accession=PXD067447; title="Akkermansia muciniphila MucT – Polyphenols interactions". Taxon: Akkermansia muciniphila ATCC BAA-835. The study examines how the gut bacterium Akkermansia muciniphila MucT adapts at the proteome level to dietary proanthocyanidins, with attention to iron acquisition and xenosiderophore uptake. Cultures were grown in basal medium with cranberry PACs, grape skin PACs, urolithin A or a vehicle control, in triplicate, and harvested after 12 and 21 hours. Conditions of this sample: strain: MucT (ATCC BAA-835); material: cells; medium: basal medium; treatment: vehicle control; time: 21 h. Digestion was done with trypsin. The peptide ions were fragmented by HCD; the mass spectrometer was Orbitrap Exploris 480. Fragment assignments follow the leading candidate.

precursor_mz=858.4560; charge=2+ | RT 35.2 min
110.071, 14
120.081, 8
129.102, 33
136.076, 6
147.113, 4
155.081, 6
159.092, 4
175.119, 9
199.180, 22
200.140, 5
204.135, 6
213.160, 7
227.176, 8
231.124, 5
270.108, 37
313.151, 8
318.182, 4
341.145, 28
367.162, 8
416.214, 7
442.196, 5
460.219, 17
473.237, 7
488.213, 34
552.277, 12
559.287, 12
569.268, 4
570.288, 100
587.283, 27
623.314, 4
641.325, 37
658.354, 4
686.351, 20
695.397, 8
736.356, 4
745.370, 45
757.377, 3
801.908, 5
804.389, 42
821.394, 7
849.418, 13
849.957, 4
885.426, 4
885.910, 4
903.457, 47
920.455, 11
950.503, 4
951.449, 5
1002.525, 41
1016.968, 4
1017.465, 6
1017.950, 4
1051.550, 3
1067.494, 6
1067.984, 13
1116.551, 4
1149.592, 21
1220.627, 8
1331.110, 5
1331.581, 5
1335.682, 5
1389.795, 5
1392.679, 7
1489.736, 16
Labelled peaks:
y6+	570.288
y9+	903.457
y15++	745.370
y8+	804.389
y10+	1002.525
y7+	641.325
internal PGD	270.108
internal PGDAF	488.213
y1-H2O+	129.102
internal PGDA	341.145
internal PGDAFV	587.283
a2+	199.180
y11+	1149.592
y15+	1489.736
y6-H2O+	552.277
F immonium	120.081
internal PGPD	367.162
y12+	1220.627
b2+	227.176
y5+	473.237
y14+	1392.679
y4+	416.214
y2+	204.135
internal PG	155.081
Y immonium	136.076
y16++	801.908
y7-H2O+	623.314
internal AFV	318.182
y1+	147.113
Peptide candidates: {"ILPGDAFVVYAPGPDGK": 0.99}
Molecular formula: C81H122N18O23; Calculated mass: 1714.8930 Da; Cleavages seen: 14 of 16; Species: Akkermansia muciniphila; Precursor neutral mass: 1714.897 Da